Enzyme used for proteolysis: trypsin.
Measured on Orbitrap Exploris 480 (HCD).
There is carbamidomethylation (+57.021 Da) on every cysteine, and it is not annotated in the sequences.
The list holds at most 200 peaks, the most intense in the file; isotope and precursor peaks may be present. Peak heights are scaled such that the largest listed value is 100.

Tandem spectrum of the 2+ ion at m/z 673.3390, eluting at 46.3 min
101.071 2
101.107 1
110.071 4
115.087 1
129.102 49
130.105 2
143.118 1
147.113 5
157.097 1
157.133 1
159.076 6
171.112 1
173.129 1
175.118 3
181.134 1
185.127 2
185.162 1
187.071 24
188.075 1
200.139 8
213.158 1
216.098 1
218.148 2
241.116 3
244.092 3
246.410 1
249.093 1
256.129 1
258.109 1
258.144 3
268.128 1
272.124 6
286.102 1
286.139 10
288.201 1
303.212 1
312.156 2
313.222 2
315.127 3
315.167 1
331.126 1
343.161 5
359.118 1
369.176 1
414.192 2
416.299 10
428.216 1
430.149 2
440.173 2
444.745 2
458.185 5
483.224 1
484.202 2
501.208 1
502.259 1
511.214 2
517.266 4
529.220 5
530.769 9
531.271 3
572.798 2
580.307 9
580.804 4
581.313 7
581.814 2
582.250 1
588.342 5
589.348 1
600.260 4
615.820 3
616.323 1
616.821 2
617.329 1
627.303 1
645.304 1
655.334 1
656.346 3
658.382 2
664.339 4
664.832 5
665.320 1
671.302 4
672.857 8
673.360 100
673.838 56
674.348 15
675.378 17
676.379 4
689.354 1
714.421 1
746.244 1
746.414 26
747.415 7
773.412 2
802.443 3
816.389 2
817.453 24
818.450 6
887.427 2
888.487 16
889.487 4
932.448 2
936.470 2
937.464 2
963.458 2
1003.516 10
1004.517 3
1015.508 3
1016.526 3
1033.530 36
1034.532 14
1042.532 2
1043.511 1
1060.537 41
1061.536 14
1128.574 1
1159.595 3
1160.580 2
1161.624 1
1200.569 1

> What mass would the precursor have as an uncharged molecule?
With 1.00728 as the proton mass, (m/z − 1.00728) × 2 = 1344.663 Da.

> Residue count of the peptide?
Its length is 14 residues.

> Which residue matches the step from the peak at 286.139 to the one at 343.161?
Delta = 57.022; match: glycine (G) (residue mass 57.021).

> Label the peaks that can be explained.
ion	m/z
immonium K	101.107
y1-H2O	129.102
y1-H2O isotope	130.105
internal-AV-CO	143.118
y1	147.113
internal-VG	157.097
a2	159.076
internal-AV	171.112
b2	187.071
b2 isotope	188.075
internal-ASG	216.098
internal-GDA	244.092
internal-DAA	258.109
a3	258.144
b3-H2O	268.128
internal-VGD	272.124
b3	286.139
y2	303.212
internal-GDAA	315.127
a4	315.167
internal-ASGD	331.126
b4	343.161
y3	416.299
b5-H2O	440.173
y9++	444.745
b5	458.185
y10++	502.259
b6-H2O	511.214
b6	529.220
y11++	530.769
y11++ isotope	531.271
y12++	580.307
y12++ isotope	580.804
b7-H2O	582.250
y5	588.342
y5 isotope	589.348
b7	600.260
y13++	615.820
y13++ isotope	616.323
y13++ 2nd isotope	616.821
prec-H2O++	664.339
prec-NH3++	664.832
b8	671.302
y6	675.378
y6 isotope	676.379
y7	746.414
y7 isotope	747.415
y8	817.453
y8 isotope	818.450
y9	888.487
y9 isotope	889.487
y10	1003.516
y10 isotope	1004.517
y11-H2O	1042.532
y11-NH3	1043.511
y11	1060.537
y11 isotope	1061.536
y12	1159.595

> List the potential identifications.
1) DAVGDAAASGDLRK 99%
Likely interfering peptide: LAKPYDQAQLAK [z=2] - b2 185.127, y2 218.148, b3 313.222, y6 658.382, y7 773.412, y8 936.470, y9 1033.530, y10 1161.624